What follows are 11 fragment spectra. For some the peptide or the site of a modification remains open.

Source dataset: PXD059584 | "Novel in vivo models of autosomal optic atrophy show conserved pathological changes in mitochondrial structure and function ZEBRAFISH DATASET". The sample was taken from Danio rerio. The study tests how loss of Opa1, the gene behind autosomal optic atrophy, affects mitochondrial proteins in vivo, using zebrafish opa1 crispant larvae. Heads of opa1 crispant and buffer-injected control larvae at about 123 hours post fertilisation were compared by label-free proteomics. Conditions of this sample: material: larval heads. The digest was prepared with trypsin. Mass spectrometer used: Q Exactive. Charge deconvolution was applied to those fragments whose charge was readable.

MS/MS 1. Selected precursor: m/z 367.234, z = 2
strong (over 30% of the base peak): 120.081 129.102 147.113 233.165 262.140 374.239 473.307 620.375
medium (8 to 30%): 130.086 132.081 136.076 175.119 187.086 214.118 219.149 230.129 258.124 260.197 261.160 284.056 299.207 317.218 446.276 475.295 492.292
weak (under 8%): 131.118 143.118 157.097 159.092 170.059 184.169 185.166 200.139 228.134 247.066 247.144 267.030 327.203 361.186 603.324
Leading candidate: IFVGGLK
Confidence: 0.55
Alternatives: IFVGGIK - 0.40
Peak assignments, taking the likeliest candidate: imm(F) = 120.081; y1-18 = 129.102; y1-17 = 130.086; y1 = 147.113; int VG = 157.097; int VGG = 214.118; int FV-28 = 219.149; int GGL = 228.134; a2 = 233.165; int FV = 247.144; y2 = 260.197; b2 = 261.160; y3-18 = 299.207; y3 = 317.218; int VGGL = 327.203; int FVGG = 361.186; y4 = 374.239; y5 = 473.307; y6 = 620.375

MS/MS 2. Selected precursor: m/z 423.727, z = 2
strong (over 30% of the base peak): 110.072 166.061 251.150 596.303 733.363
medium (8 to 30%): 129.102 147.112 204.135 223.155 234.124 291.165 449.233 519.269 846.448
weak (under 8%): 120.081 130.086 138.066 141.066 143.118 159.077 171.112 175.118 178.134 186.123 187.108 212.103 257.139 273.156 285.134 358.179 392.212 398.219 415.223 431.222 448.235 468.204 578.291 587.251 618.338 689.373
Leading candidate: IHFGTSGK
Confidence: 0.98
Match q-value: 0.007 | Stretches of unproven order: none
Peak assignments: imm(H) = 110.072; imm(F) = 120.081; y1-18 = 129.102; y1-17 = 130.086; int GT-18 = 141.066; y1 = 147.112; int GT = 159.077; y2-18 = 186.123; y2-17 = 187.108; y2 = 204.135; a2 = 223.155; b2 = 251.150; int HF-28 = 257.139; y3-18 = 273.156; int HF = 285.134; y3 = 291.165; y7-18^2 = 358.179; y4 = 392.212; b3 = 398.219; y5-18 = 431.222; y5 = 449.233; y6-18 = 578.291; y6 = 596.303; y7 = 733.363; precursor = 846.448

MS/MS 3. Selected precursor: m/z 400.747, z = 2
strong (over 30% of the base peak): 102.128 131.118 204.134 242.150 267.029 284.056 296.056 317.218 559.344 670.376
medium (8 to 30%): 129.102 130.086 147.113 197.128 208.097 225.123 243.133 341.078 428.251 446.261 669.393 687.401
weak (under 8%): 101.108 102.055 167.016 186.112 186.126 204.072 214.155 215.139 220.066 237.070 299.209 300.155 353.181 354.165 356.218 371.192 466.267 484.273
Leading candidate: LQIELGK
Confidence: 0.50
Alternatives: LQLELGK - 0.50
Peak assignments, taking the likeliest candidate: imm(K) = 101.108; imm(E) = 102.055; y1-18 = 129.102; y1-17 = 130.086; y1 = 147.113; y2 = 204.134; a2 = 214.155; int IE-28 = 215.139; b2-17 = 225.123; b2 = 242.150; int IE = 243.133; y3-18 = 299.209; int ELG = 300.155; y3 = 317.218; int QIE-18 = 353.181; int IEL = 356.218; int QIE = 371.192; y4-18 = 428.251; y4 = 446.261; b4-18 = 466.267; b4 = 484.273; y5 = 559.344; y6-18 = 669.393; y6-17 = 670.376; y6 = 687.401

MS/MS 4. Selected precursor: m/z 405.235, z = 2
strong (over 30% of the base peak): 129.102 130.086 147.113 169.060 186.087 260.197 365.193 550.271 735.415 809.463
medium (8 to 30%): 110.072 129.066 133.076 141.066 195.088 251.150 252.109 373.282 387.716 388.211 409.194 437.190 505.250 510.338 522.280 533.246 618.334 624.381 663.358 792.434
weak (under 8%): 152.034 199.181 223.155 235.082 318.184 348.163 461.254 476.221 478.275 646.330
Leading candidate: GQNHLIK
Confidence: 0.80
Peak assignments: imm(H) = 110.072; y1-18 = 129.102; y1-17 = 130.086; y1 = 147.113; b2-17 = 169.060; b2 = 186.087; int HL-28 = 223.155; int HL = 251.150; int NH = 252.109; y2 = 260.197; int NHL = 365.193; y3 = 373.282; a4 = 409.194; b4 = 437.190; int NHLI = 478.275; y4 = 510.338; a5 = 522.280; b5-17 = 533.246; b5 = 550.271; y5 = 624.381; b6-17 = 646.330; b6 = 663.358; y6-17 = 735.415; precursor = 809.463

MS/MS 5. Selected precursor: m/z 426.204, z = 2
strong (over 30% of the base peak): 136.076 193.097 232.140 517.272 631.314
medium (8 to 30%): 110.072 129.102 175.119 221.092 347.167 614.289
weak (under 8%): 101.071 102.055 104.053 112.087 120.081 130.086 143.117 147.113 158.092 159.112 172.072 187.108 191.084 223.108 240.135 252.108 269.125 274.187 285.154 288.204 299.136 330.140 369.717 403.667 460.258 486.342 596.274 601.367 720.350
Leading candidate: GYNGIDGR
Confidence: 0.95
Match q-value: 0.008 | Stretches of unproven order: G1-Y2, G4-I5
Peak assignments: imm(R-17) = 112.087; imm(Y) = 136.076; y1-17 = 158.092; int NG = 172.072; y1 = 175.119; a2 = 193.097; b2 = 221.092; y2 = 232.140; int NGI = 285.154; y3-17 = 330.140; y3 = 347.167; y5 = 517.272; y6-17 = 614.289; y6 = 631.314

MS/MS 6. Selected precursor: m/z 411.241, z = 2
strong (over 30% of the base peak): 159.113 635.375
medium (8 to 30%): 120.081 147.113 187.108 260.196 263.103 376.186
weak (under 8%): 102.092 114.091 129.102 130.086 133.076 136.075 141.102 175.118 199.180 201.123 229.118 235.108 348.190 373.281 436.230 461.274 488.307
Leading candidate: SVFDLIK
Confidence: 0.90
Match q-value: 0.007 | Stretches of unproven order: S1-V2
Peak assignments: imm(F) = 120.081; y1-18 = 129.102; y1-17 = 130.086; y1 = 147.113; a2 = 159.113; b2 = 187.108; int DL-28 = 201.123; int DL = 229.118; int FD-28 = 235.108; y2 = 260.196; int FD = 263.103; y3 = 373.281; int FDL = 376.186; y4 = 488.307; y5 = 635.375

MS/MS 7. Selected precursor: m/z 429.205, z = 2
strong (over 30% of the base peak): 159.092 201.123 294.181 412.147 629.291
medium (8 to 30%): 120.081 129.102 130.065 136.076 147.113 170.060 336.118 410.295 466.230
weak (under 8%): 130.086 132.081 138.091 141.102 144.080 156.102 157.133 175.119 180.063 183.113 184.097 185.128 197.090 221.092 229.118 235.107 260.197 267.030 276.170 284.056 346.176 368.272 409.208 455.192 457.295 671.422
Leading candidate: DLYGDFK
Confidence: 0.90
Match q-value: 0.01 | Stretches of unproven order: D1-L2
Peak assignments: imm(F) = 120.081; y1-18 = 129.102; y1-17 = 130.086; imm(Y) = 136.076; y1 = 147.113; a2 = 201.123; int YG = 221.092; b2 = 229.118; y2-18 = 276.170; y2 = 294.181; int YGD = 336.118; y3 = 409.208; y4 = 466.230; y5 = 629.291

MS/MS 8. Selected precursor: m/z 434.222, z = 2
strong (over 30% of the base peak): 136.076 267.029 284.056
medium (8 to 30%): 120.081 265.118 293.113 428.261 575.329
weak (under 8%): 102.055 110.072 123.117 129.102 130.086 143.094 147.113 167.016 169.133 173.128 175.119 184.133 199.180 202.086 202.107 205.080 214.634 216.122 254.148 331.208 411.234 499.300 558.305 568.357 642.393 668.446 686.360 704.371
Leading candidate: YEFPGVR
Confidence: 0.90
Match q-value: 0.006 | Stretches of unproven order: G5-V6
Peak assignments: imm(E) = 102.055; imm(F) = 120.081; imm(Y) = 136.076; y1 = 175.119; y4^2 = 214.634; int PGV = 254.148; a2 = 265.118; b2 = 293.113; y3 = 331.208; y4-17 = 411.234; y4 = 428.261; y5-17 = 558.305; y5 = 575.329; y6-18 = 686.360; y6 = 704.371

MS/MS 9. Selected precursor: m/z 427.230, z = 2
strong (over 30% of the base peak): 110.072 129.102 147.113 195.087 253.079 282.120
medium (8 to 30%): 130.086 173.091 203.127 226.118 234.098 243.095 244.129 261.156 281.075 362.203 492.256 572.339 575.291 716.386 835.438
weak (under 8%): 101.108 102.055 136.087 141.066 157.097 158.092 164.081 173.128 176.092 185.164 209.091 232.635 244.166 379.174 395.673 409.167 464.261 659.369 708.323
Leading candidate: HGSPITNK
Confidence: 0.98
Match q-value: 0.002 | Stretches of unproven order: none
Peak assignments: imm(K) = 101.108; imm(H) = 110.072; y1-18 = 129.102; y1-17 = 130.086; y1 = 147.113; b2 = 195.087; y2-17 = 244.129; y2 = 261.156; b3 = 282.120; y3 = 362.203; b4 = 379.174; a5 = 464.261; b5 = 492.256; y5 = 572.339; b6-18 = 575.291; y6 = 659.369; y7 = 716.386

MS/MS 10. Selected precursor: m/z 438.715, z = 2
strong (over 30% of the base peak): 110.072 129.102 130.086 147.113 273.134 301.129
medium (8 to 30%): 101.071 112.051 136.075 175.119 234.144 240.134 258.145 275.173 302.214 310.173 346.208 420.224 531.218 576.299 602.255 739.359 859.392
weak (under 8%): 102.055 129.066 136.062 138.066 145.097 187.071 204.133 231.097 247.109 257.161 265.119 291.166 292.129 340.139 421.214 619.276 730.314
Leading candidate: HYTEAQK
Confidence: 0.85
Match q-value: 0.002 | Stretches of unproven order: T3-E4
Peak assignments: imm(Q) = 101.071; imm(E) = 102.055; imm(H) = 110.072; y1-18 = 129.102; y1-17 = 130.086; imm(Y) = 136.075; y1 = 147.113; int TE = 231.097; int YT-18 = 247.109; y2-18 = 257.161; y2-17 = 258.145; int YT = 265.119; a2 = 273.134; y2 = 275.173; b2 = 301.129; y3 = 346.208; b4 = 531.218; y5 = 576.299; b5 = 602.255; b6 = 730.314; y6 = 739.359

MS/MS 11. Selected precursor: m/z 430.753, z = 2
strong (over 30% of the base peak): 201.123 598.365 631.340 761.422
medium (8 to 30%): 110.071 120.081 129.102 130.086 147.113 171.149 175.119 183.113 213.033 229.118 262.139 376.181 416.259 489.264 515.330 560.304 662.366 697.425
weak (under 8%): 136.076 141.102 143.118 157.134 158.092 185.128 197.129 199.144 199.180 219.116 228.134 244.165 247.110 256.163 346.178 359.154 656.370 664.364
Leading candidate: VVM[Oxidation]VLAGR
Confidence: 0.65
Peak assignments: y1-17 = 158.092; a2 = 171.149; y1 = 175.119; b2 = 199.144; b3 = 346.178; y4 = 416.259; y5 = 515.330; y6-64 = 598.365; y6 = 662.366; y7 = 761.422